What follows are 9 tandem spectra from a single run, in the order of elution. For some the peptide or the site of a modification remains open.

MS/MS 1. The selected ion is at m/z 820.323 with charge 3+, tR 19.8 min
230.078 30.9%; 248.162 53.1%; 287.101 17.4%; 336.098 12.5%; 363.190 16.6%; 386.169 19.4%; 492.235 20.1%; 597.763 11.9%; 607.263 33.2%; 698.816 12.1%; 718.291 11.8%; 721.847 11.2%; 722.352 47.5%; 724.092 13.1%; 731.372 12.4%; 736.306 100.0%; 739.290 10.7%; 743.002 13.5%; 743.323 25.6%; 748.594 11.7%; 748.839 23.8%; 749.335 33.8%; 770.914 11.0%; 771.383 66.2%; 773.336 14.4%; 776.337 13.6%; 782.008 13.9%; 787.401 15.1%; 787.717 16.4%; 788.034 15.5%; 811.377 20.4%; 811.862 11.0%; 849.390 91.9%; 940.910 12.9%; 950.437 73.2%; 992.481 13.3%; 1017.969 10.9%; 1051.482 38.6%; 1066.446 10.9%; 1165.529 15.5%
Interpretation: NDGVKES(+79.97)S(+79.97)ESTNTTIEDEDTK (prob. 0.35); or NDGVKES(+79.97)SES(+79.97)TNTTIEDEDTK (prob. 0.35); or NDGVKESS(+79.97)ES(+79.97)TNTTIEDEDTK (prob. 0.20)
Peak identities for the leading candidate: 248.162 -> y2, 363.190 -> y3, 492.235 -> y4, 607.263 -> y5, 736.306 -> y6, 849.390 -> y7, 950.437 -> y8, 1051.482 -> y9, 1165.529 -> y10, 230.078 -> b2, 287.101 -> b3, 386.169 -> b4, 718.291 -> y6-H2O, 776.337 -> y14-H3PO4²⁺, 1066.446 -> y19-H3PO4²⁺

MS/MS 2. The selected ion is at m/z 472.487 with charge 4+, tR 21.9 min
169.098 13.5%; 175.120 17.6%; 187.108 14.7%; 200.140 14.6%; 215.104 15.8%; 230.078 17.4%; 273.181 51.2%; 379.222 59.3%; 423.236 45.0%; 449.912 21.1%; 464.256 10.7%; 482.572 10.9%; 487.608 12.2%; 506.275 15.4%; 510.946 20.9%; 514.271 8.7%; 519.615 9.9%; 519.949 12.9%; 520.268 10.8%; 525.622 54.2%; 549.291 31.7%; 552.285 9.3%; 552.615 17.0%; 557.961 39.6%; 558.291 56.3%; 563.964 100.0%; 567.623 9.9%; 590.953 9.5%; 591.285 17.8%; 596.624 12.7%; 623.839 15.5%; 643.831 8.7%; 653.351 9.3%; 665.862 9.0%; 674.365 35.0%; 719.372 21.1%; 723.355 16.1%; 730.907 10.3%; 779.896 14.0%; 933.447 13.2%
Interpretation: VDNLTYRTS(+79.97)PDTLRR (prob. 0.90); or VDNLTYRT(+79.97)SPDTLRR (prob. 0.10)
Cleavages seen: 7 of 14
Order taken from the database: T5-S9, P10-D11, T12-R14
Peak identities for the leading candidate: 175.120 -> y1, 273.181 -> y4²⁺, 379.222 -> y6²⁺, 723.355 -> y11²⁺, 482.572 -> y11³⁺, 779.896 -> y12²⁺, 520.268 -> y12³⁺, 596.624 -> y14³⁺, 215.104 -> b2, 464.256 -> y8-H3PO4²⁺, 623.839 -> y10-H3PO4²⁺, 674.365 -> y11-H3PO4²⁺, 730.907 -> y12-H3PO4²⁺, 187.108 -> a2

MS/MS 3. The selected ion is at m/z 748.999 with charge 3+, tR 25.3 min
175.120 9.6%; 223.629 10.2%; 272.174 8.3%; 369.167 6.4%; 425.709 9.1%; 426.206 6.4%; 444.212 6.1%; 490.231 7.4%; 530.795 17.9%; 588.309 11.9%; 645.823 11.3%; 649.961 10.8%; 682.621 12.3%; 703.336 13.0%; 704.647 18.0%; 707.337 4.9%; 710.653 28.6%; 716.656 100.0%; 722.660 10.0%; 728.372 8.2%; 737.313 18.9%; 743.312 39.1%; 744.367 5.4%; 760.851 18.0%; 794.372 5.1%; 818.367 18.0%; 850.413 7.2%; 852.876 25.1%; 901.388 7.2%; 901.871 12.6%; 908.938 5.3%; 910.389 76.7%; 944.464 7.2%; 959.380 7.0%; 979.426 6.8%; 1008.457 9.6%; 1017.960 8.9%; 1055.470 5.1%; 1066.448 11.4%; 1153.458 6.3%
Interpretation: IPDSTHAQLESSSSSFES(+79.97)QK (prob. 0.55); or IPDSTHAQLESSSSS(+79.97)FESQK (prob. 0.25); or another sequence or form (prob. 0.20)
Peak identities for the leading candidate: 1153.458 -> y10, 1066.448 -> y19²⁺, 850.413 -> b8, 425.709 -> b8²⁺, 707.337 -> y6-H3PO4, 794.372 -> y7-H3PO4, 1055.470 -> y10-H3PO4, 743.312 -> prec-NH3³⁺

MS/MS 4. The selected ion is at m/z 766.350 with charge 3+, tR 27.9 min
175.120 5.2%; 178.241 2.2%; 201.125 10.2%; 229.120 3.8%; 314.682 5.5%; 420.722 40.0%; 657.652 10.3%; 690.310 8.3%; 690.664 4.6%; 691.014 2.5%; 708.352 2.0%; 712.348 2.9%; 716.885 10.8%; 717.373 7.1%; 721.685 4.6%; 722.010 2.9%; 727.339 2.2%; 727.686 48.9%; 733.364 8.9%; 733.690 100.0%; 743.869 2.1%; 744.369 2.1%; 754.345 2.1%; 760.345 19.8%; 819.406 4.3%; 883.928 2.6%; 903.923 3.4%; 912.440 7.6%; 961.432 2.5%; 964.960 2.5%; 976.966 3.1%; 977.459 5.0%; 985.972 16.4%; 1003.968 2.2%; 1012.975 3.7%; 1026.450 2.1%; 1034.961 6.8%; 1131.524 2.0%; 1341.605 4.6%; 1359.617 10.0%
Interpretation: EVFGETLNES(+79.97)RDPDRAPER (prob. 0.85); or EVFGET(+79.97)LNESRDPDRAPER (prob. 0.05)
Cleavages seen: 5 of 18
Order taken from the database: E1-V2, G4-D12, P13-D14, R15-E18
Peak identities for the leading candidate: 175.120 -> y1, 314.682 -> y5²⁺, 420.722 -> y7²⁺, 961.432 -> y16²⁺, 1034.961 -> y17²⁺, 690.310 -> y17³⁺, 229.120 -> b2, 712.348 -> y12-H3PO4²⁺, 819.406 -> y14-H3PO4²⁺, 883.928 -> y15-H3PO4²⁺, 912.440 -> y16-H3PO4²⁺, 985.972 -> y17-H3PO4²⁺, 1026.450 -> y17-NH3²⁺, 1359.617 -> b12-H3PO4, 1012.975 -> b18-H3PO4²⁺, 201.125 -> a2, 733.690 -> prec-H3PO4³⁺, 760.345 -> prec-H2O³⁺

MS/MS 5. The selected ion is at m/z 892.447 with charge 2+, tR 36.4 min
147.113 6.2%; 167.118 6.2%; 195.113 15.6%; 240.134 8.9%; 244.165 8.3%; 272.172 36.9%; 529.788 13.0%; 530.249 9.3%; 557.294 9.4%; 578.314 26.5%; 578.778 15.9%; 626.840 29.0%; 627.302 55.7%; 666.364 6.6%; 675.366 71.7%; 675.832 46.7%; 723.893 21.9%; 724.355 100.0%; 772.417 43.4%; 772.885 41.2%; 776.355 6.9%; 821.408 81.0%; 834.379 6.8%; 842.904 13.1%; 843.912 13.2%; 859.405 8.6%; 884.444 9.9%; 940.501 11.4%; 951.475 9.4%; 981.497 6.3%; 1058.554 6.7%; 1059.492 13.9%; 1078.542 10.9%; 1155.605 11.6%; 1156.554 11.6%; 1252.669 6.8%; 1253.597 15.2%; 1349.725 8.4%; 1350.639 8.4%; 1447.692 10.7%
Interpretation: AAPPPPPPPPPLESS(+79.97)PR (prob. 0.90); or AAPPPPPPPPPLES(+79.97)SPR (prob. 0.05)
Cleavages seen: 8 of 16
Order taken from the database: P9-S15, P16-R17
Peak identities for the leading candidate: 272.172 -> y2, 1059.492 -> y9, 530.249 -> y9²⁺, 1156.554 -> y10, 578.778 -> y10²⁺, 1253.597 -> y11, 627.302 -> y11²⁺, 1350.639 -> y12, 675.832 -> y12²⁺, 1447.692 -> y13, 724.355 -> y13²⁺, 772.885 -> y14²⁺, 821.408 -> y15²⁺, 240.134 -> b3, 1058.554 -> y10-H3PO4, 529.788 -> y10-H3PO4²⁺, 1155.605 -> y11-H3PO4, 578.314 -> y11-H3PO4²⁺, 1252.669 -> y12-H3PO4, 626.840 -> y12-H3PO4²⁺, 1349.725 -> y13-H3PO4, 675.366 -> y13-H3PO4²⁺, 723.893 -> y14-H3PO4²⁺, 772.417 -> y15-H3PO4²⁺, 167.118 -> internal-PP-CO, 195.113 -> internal-PP

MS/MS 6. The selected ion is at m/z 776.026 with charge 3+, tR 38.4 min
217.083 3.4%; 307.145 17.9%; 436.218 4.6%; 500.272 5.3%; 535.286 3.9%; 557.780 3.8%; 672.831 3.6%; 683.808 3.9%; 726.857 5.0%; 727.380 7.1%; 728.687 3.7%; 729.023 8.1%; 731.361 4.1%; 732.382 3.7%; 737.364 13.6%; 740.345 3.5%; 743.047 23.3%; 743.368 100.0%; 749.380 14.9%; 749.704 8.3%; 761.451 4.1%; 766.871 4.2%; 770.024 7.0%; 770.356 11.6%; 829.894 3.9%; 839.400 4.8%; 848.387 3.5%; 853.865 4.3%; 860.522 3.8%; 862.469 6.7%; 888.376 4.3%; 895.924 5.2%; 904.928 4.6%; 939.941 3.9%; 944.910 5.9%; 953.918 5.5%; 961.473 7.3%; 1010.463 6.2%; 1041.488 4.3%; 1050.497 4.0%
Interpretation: RKTS(+79.97)DANETEDHLESLIC(+57.02)K (prob. 0.65); or RKT(+79.97)SDANETEDHLESLIC(+57.02)K (prob. 0.30)
Peak identities for the leading candidate: 307.145 -> y2, 749.380 -> y6, 862.469 -> y7, 500.272 -> y8²⁺, 557.780 -> y9²⁺, 672.831 -> y11²⁺, 737.364 -> y12²⁺, 829.894 -> y14²⁺, 853.865 -> b14²⁺, 953.918 -> b16²⁺, 1010.463 -> b17²⁺, 683.808 -> b12-H3PO4²⁺, 740.345 -> b13-H3PO4²⁺, 848.387 -> b15-H3PO4²⁺, 888.376 -> b15-H2O²⁺, 904.928 -> b16-H3PO4²⁺, 944.910 -> b16-H2O²⁺, 961.473 -> b17-H3PO4²⁺, 1041.488 -> b18-H3PO4²⁺, 743.368 -> prec-H3PO4³⁺, 770.024 -> prec-H2O³⁺, 770.356 -> prec-NH3³⁺, 217.083 -> internal-ES

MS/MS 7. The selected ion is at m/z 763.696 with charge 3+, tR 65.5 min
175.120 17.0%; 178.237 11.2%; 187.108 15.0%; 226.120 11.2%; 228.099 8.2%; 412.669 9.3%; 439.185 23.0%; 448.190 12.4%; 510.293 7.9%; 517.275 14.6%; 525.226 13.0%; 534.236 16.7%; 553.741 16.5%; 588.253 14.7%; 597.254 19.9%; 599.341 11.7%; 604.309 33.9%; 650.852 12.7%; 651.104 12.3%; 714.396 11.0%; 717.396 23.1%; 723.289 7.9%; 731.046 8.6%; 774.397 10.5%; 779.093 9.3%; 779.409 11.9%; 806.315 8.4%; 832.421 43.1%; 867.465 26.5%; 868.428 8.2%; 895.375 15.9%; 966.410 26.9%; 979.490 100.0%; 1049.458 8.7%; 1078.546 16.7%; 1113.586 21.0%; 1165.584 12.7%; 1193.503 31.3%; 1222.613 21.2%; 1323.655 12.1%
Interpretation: RGT(+79.97)GGVDTAATGSVFDISNLDR (prob. 0.98)
Cleavages seen: 13 of 21
Order taken from the database: R1-D7, N19-D21
Peak identities: 175.120 -> y1, 517.275 -> y4, 604.309 -> y5, 717.396 -> y6, 832.421 -> y7, 979.490 -> y8, 1078.546 -> y9, 1165.584 -> y10, 1222.613 -> y11, 1323.655 -> y12, 723.289 -> b7, 412.669 -> b8²⁺, 895.375 -> b9, 448.190 -> b9²⁺, 966.410 -> b10, 534.236 -> b11²⁺, 806.315 -> b8-H2O, 439.185 -> b9-H2O²⁺, 868.428 -> b10-H3PO4, 1049.458 -> b11-H2O, 525.226 -> b11-H2O²⁺, 553.741 -> b12-H2O²⁺, 1193.503 -> b13-H2O, 597.254 -> b13-H2O²⁺, 731.046 -> prec-H3PO4³⁺, 187.108 -> internal-SV

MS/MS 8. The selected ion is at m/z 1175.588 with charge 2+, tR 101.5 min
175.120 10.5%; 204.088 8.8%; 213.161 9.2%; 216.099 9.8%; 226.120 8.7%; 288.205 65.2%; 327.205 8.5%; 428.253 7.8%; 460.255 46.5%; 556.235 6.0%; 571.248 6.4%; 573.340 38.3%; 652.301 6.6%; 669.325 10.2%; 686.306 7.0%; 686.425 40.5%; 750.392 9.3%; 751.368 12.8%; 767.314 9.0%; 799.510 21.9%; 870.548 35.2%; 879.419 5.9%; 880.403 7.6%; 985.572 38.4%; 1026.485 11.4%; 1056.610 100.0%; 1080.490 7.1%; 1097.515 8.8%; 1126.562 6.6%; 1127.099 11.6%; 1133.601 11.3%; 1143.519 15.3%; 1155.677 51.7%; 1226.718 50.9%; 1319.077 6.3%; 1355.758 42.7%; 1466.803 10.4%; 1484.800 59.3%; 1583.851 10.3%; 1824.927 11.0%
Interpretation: VLNTGS(+79.97)DVEEAVADALLLGDIR (prob. 0.95)
Cleavages seen: 16 of 21
Order taken from the database: V1-L2, G5-V8, G19-D20
Peak identities: 175.120 -> y1, 288.205 -> y2, 460.255 -> y4, 573.340 -> y5, 686.425 -> y6, 799.510 -> y7, 870.548 -> y8, 985.572 -> y9, 1056.610 -> y10, 1155.677 -> y11, 1226.718 -> y12, 1355.758 -> y13, 1484.800 -> y14, 213.161 -> b2, 327.205 -> b3, 428.253 -> b4, 1466.803 -> y14-H2O, 1824.927 -> y18-H3PO4, 669.325 -> b7-H3PO4, 1026.485 -> b10-H3PO4, 1097.515 -> b11-H3PO4, 216.099 -> internal-NT

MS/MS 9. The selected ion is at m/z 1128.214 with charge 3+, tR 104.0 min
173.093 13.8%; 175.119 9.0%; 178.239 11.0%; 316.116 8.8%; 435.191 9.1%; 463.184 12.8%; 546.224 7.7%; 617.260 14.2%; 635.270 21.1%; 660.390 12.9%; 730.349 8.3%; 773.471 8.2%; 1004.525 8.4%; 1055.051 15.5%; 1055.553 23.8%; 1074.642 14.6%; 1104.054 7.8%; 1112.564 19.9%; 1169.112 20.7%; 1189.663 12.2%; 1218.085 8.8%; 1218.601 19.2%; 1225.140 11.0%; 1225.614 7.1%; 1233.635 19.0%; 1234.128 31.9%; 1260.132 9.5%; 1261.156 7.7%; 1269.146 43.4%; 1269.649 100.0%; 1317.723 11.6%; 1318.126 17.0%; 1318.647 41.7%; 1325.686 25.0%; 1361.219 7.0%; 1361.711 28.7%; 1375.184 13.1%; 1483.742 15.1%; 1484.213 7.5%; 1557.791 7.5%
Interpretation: TAFDEAIAELDTLSEES(+79.97)YKDSTLIMQLLR (prob. 0.80); or TAFDEAIAELDTLS(+79.97)EESYKDSTLIMQLLR (prob. 0.15)
Peak identities for the leading candidate: 175.119 -> y1, 660.390 -> y5, 773.471 -> y6, 1074.642 -> y9, 1189.663 -> y10, 1104.054 -> y18²⁺, 1218.085 -> y20²⁺, 1318.126 -> y22²⁺, 173.093 -> b2, 435.191 -> b4, 635.270 -> b6, 1004.525 -> y17-H3PO4²⁺, 1055.051 -> y18-H3PO4²⁺, 1112.564 -> y19-H3PO4²⁺, 1169.112 -> y20-H3PO4²⁺, 1233.635 -> y21-H3PO4²⁺, 1269.146 -> y22-H3PO4²⁺, 1325.686 -> y23-H3PO4²⁺, 1361.219 -> y24-H3PO4²⁺, 546.224 -> b5-H2O, 617.260 -> b6-H2O, 730.349 -> b7-H2O, 316.116 -> internal-DEA, 463.184 -> internal-AFDE, 1055.553 -> y18-H3PO4²⁺ M+1, 1234.128 -> y21-H3PO4²⁺ M+1, 1269.649 -> y22-H3PO4²⁺ M+1

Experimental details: The sample analysed here came from Mus musculus. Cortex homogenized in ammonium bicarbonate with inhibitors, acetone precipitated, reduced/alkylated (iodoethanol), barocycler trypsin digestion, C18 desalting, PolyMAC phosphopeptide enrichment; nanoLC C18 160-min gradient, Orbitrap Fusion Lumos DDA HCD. Sample details: strain: C57; material: sensorimotor cortex homogenate; treatment: alpha-synuclein preformed fibrils; time: 3 months post-injection; extract: phosphopeptide enrichment (PolyMAC). enzyme=trypsin. Instrument: Orbitrap Fusion Lumos; fragmentation: HCD.